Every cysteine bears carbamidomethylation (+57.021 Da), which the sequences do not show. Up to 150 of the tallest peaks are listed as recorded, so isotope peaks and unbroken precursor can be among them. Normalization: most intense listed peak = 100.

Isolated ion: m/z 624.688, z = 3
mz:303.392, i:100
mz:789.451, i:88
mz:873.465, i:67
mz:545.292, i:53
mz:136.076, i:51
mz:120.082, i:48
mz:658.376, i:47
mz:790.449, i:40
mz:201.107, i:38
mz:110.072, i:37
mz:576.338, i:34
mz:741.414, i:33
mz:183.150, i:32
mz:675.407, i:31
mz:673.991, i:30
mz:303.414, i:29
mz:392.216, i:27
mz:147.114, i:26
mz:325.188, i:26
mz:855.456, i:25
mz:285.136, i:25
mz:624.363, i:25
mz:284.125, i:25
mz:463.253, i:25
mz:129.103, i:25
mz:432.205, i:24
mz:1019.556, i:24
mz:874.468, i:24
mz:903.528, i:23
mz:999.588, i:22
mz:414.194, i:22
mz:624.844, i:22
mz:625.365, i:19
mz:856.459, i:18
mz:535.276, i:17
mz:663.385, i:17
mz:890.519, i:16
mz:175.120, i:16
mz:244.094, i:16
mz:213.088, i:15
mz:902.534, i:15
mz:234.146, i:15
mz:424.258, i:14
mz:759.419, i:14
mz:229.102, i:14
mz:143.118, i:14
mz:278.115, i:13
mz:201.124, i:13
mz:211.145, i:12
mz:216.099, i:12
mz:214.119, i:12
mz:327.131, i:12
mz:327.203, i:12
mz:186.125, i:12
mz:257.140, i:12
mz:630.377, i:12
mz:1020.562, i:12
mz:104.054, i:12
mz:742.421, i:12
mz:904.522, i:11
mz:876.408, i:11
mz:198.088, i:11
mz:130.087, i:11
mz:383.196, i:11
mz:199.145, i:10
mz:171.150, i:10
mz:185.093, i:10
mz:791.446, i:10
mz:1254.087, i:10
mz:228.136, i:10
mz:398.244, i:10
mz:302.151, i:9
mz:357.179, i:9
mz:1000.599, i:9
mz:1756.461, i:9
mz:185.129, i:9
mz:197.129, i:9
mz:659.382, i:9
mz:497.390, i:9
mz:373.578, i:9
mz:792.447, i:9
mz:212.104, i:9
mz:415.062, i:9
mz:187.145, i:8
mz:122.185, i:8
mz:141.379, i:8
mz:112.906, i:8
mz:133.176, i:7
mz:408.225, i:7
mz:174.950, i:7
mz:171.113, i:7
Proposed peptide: HFFLLTNPLNVLASASK
Probability correct: 0.99
Mods: none
Chemical formula: C88H138N22O23
Backbone bonds with an ion: 14 of 16
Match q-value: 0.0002
From protein: Sideroflexin-1-3 (Sfxn1-3, Q9VN13)
Species: Drosophila melanogaster
Precursor neutral mass: 1871.042 Da
Order taken from the database: H1-F2, S14-A15
Fragment assignments: 147.114 [y1 +K]; 234.146 [y2 +S]; 392.216 [y4 +SA]; 463.253 [y5 +A]; 576.338 [y6 +L]; 675.407 [y7 +V]; 789.451 [y8 +N]; 902.534 [y9 +L]; 999.588 [y10 +P]; 285.136 [b2 +HF]; 432.205 [b3 +F]; 545.292 [b4 +L]; 658.376 [b5 +L]; 759.419 [b6 +T]; 873.465 [b7 +N]; 129.103 [y1-H2O]; 130.087 [y1-NH3]; 414.194 [b3-H2O]; 741.414 [b6-H2O]; 855.456 [b7-H2O]; 257.140 [a2]; 630.377 [a5]; 183.150 [int PL-CO]; 185.129 [int LA]; 186.125 [int NV-CO]; 198.088 [int TN-H2O]; 211.145 [int PL]; 212.104 [int NP]; 214.119 [int NV]; 216.099 [int TN]; 228.136 [int LN]; 325.188 [int NPL]; 327.203 [int LNV]; 398.244 [int NVLA]; 424.258 [int PLNV]; 110.072 [H immonium]; 120.082 [F immonium]; 659.382 [b5 13C]; 742.421 [b6-H2O 13C]; 790.449 [y8 13C]; 791.446 [y8 13C2]; 792.447 [y8 13C3]; 856.459 [b7-H2O 13C]; 874.468 [b7 13C]; 1000.599 [y10 13C]

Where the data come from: Sample source (organism): Drosophila melanogaster. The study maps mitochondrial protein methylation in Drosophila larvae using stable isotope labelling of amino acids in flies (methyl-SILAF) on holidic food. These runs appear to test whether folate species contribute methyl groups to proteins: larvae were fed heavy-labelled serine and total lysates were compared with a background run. Proteins were digested with trypsin. The method of fragmentation was HCD.